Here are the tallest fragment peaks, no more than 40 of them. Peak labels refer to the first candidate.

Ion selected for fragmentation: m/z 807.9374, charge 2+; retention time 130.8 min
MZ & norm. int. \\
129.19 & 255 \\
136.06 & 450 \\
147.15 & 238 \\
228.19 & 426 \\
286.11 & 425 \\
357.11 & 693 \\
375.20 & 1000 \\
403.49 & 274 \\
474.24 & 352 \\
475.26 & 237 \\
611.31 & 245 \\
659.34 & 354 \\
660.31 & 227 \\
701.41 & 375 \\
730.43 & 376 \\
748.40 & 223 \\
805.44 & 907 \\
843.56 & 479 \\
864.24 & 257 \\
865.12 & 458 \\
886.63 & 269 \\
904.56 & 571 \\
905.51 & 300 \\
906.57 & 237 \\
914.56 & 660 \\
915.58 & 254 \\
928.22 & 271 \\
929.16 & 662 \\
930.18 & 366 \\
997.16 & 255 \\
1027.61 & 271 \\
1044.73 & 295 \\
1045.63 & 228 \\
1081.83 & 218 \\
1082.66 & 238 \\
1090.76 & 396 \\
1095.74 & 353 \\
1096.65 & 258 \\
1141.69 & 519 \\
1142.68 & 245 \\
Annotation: {"129.19": "y1-H2O", "147.15": "y1", "286.11": "b3-H2O", "357.11": "b4-H2O", "375.20": "b4", "474.24": "b5", "475.26": "y5", "659.34": "y7", "701.41": "b7", "730.43": "y8", "843.56": "y9", "914.56": "y10", "915.58": "y10 iso1", "1027.61": "y11", "1141.69": "y12", "1142.68": "y12 iso1"}
Suggested sequence: [+27.9949]-SSTAVNLALALAAEGAK
ID confidence: 55%
Other contenders: SS[+27.9949]TAVNLALALAAEGAK - 10%; S[+27.9949]STAVNLALALAAEGAK - 10%; SST[+27.9949]AVNLALALAAEGAK - 5%
The peaks do not settle the modification site.
Measured neutral mass: 1613.860 Da

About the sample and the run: Peptides were produced with trypsin as the protease. Acquisition: HCD on Orbitrap Fusion. Fragment tolerance: 0.5 m/z.